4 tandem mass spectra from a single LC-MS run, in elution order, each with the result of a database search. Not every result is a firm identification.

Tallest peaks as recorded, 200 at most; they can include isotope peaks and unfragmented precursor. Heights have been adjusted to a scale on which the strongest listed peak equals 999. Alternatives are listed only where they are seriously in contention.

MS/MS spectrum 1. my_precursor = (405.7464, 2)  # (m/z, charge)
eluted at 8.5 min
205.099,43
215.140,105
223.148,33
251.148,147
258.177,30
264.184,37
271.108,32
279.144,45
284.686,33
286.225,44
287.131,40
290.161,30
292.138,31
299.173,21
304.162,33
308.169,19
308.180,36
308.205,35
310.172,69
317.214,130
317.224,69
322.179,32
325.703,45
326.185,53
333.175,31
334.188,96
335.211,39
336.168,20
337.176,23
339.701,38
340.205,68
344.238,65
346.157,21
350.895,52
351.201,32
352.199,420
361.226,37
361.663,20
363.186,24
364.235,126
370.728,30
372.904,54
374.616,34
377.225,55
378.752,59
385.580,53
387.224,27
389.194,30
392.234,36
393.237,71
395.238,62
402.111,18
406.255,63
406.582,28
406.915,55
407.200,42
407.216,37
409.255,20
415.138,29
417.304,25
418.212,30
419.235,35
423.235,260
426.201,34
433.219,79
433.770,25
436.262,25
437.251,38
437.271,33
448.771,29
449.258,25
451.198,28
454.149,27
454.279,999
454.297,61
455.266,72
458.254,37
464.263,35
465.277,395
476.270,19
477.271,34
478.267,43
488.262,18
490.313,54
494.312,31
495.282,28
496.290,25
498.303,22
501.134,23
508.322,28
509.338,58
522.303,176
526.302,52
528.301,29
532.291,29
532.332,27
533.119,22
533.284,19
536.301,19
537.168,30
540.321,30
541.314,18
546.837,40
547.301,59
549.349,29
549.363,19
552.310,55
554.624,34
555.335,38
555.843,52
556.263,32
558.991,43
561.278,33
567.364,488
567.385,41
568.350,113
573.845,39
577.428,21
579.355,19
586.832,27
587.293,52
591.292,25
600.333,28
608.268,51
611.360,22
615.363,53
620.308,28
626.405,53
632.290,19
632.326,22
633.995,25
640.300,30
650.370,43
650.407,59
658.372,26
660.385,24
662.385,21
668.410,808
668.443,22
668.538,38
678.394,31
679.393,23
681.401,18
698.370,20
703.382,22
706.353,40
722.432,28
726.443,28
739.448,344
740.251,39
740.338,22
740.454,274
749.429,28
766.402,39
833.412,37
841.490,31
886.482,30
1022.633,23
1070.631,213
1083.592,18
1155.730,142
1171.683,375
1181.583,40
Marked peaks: 317.224 = y3 +IGK | 454.279 = y4 +H | 567.364 = y5 +I | 668.410 = y6 +T | 739.448 = y7 +A | 437.251 = y4-NH3 | 650.407 = y6-H2O | 325.703 = y6-H2O(2+) | 361.226 = y7-H2O(2+) | 334.188 = internal TIH-H2O | 352.199 = internal TIH | 364.235 = internal IHI | 423.235 = internal ATIH | 740.454 = y7 iso1
Top hit: AATIHIGK
P(correct): 80%
Next best: none close

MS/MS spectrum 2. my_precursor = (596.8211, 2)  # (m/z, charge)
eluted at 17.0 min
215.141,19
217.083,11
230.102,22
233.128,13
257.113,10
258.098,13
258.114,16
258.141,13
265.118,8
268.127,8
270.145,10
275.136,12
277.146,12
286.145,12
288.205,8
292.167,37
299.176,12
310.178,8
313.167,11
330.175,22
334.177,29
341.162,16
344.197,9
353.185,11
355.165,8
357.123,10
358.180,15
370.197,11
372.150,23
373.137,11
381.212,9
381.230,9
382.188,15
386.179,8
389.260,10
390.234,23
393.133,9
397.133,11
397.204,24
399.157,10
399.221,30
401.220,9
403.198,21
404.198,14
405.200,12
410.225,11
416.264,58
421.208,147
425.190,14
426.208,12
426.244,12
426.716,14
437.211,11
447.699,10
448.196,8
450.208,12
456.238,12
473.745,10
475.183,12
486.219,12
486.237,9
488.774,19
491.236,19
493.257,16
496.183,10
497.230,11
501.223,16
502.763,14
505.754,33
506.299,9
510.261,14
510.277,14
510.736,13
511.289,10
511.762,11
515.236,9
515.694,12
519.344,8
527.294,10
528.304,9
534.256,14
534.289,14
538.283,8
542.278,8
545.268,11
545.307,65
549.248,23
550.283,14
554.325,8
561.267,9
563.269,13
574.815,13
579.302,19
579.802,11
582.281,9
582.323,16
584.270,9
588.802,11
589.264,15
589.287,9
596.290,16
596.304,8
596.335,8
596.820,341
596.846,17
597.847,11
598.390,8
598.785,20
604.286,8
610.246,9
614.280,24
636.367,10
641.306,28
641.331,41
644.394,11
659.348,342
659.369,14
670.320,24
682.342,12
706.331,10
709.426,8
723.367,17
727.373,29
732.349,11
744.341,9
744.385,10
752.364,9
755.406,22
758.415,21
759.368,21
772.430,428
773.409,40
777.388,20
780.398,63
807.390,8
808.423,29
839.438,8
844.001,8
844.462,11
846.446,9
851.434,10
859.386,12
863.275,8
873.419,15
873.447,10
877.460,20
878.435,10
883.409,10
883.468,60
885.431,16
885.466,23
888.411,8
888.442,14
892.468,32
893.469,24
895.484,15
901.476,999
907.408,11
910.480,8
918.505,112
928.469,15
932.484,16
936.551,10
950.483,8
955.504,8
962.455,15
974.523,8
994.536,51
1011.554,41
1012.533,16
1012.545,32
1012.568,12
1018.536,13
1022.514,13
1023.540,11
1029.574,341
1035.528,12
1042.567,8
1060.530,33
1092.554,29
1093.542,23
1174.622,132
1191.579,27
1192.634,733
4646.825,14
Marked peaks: 288.205 = y2 +LR | 416.264 = y3 +Q | 545.307 = y4 +E | 659.348 = y5 +N | 330.175 = y5(2+) | 772.430 = y6 +I | 901.476 = y7 +E | 1029.574 = y8 +K | 292.167 = b2 +YK | 421.208 = b3 +E | 534.289 = b4 +I | 777.388 = b6 +NE | 1018.536 = b8 +QL | 527.294 = y4-H2O | 641.331 = y5-H2O | 755.406 = y6-NH3 | 883.468 = y7-H2O | 1011.554 = y8-H2O | 1012.545 = y8-NH3 | 275.136 = b2-NH3 | 403.198 = b3-H2O | 759.368 = b6-H2O | 888.411 = b7-NH3 | 506.299 = a4 | 596.820 = precursor(2+) | 1192.634 = precursor | 372.150 = internal NEQ | 486.219 = internal EINE
Top hit: YKEINEQLR
P(correct): 90%
Next best: YKELNEQLR (confidence 10%)
The I/L forms fit the peaks equally well.
Calculated monoisotopic mass: 1191.6248 Da

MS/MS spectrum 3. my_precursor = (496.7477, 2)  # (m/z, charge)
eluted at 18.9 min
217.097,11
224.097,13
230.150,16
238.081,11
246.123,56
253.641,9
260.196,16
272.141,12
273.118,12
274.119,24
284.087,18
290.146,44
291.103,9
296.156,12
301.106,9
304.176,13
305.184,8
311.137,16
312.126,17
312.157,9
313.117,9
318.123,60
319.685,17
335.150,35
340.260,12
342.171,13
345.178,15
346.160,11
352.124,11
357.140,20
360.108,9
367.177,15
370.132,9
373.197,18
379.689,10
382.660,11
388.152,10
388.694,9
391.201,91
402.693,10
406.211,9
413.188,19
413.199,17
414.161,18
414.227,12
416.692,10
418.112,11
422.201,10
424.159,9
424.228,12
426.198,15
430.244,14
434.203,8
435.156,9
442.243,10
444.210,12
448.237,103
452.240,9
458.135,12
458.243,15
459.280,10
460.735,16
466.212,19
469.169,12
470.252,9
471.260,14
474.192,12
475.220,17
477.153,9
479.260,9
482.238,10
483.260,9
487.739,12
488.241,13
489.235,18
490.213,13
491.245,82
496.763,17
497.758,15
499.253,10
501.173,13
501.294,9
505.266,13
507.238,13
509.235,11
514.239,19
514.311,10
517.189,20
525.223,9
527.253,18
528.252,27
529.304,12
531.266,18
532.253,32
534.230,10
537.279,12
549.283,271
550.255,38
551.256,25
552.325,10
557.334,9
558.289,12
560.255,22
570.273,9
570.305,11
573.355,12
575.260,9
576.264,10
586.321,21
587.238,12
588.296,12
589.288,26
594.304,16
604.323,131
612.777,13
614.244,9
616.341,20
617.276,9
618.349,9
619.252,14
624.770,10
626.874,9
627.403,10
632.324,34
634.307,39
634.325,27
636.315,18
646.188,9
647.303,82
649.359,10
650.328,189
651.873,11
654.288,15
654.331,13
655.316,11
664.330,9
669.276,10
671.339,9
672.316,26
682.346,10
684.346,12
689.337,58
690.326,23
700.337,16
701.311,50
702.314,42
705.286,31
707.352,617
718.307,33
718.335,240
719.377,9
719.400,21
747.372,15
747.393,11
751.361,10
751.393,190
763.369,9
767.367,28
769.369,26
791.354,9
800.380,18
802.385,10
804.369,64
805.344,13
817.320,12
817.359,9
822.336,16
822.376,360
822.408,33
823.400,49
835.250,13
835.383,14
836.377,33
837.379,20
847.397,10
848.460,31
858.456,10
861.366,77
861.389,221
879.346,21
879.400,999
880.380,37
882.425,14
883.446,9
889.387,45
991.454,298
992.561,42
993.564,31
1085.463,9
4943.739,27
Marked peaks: 335.150 = y2 +C(+57.02)R | 448.237 = y3 +L | 549.283 = y4 +T | 650.328 = y5 +T | 707.352 = y6 +G | 822.376 = y7 +D | 879.400 = y8 +G | 444.210 = b5 | 318.123 = y2-NH3 | 532.253 = y4-NH3 | 632.324 = y5-H2O | 689.337 = y6-H2O | 690.326 = y6-NH3 | 345.178 = y6-H2O(2+) | 804.369 = y7-H2O | 861.389 = y8-H2O | 426.198 = b5-H2O | 527.253 = b6-H2O | 487.739 = precursor-H2O(2+) | 488.241 = precursor-H2O(2+) iso1
Top hit: LGDGTTLC(+57.02)R
P(correct): 99%
Next best: none close
Calculated monoisotopic mass: 991.4757 Da

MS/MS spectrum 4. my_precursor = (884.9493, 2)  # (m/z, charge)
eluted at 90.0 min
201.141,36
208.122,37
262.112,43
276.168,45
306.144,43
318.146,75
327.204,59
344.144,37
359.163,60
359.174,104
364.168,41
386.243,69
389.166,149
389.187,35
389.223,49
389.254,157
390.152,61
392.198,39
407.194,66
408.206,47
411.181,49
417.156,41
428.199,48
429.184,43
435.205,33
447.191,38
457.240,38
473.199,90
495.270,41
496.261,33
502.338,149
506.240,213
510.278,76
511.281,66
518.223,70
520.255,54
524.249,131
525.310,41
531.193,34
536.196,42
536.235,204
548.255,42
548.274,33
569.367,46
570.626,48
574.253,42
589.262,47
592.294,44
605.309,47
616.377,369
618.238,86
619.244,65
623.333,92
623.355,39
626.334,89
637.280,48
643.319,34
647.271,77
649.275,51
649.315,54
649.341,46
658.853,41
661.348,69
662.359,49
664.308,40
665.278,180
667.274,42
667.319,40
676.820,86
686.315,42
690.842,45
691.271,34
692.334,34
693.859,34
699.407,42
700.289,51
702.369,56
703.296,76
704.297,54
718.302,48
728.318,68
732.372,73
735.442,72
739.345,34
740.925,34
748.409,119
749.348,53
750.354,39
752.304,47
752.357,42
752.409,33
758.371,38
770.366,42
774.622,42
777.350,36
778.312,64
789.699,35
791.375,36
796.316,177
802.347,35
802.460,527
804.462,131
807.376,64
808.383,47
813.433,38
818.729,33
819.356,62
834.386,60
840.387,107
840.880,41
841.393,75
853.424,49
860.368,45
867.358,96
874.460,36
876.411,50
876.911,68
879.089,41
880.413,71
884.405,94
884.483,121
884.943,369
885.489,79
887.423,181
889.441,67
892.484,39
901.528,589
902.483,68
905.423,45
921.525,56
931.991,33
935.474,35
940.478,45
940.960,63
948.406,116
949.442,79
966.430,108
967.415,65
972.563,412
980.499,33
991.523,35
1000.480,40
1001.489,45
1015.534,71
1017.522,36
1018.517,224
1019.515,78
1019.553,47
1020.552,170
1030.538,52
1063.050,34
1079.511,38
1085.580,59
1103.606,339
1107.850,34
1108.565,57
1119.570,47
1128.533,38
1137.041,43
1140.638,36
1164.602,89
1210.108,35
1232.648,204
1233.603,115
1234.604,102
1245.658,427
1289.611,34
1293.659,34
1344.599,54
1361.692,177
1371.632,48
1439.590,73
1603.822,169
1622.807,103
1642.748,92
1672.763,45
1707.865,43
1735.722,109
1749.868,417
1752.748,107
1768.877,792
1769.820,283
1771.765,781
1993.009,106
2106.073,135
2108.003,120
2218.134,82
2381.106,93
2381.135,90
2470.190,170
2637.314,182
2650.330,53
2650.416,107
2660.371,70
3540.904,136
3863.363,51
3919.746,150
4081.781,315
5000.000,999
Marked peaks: 276.168 = y2 +TR | 389.254 = y3 +L | 502.338 = y4 +L | 616.377 = y5 +N | 802.460 = y6 +W | 901.528 = y7 +V | 972.563 = y8 +A | 1103.606 = y9 +M | 1232.648 = y10 +E | 1361.692 = y11 +E | 407.194 = b4 | 536.235 = b5 +E | 665.278 = b6 +E | 796.316 = b7 +M | 867.358 = b8 +A | 966.430 = b9 +V | 318.146 = b3-H2O | 389.187 = b4-H2O | 518.223 = b5-H2O | 647.271 = b6-H2O | 778.312 = b7-H2O | 948.406 = b9-H2O | 637.280 = a6 | 389.166 = internal TSAE
Top hit: FTSAEEMAVWNLLTR at M+1
P(correct): 90%
Next best: none close
Calculated monoisotopic mass: 1766.8662 Da

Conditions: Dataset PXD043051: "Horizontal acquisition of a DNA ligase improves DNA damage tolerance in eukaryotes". The sample was taken from Adineta vaga. Recorded for this sample: material: whole animal soluble protein extract. Proteins were digested with trypsin. The mass spectrometer used for acquisition was timsTOF Pro.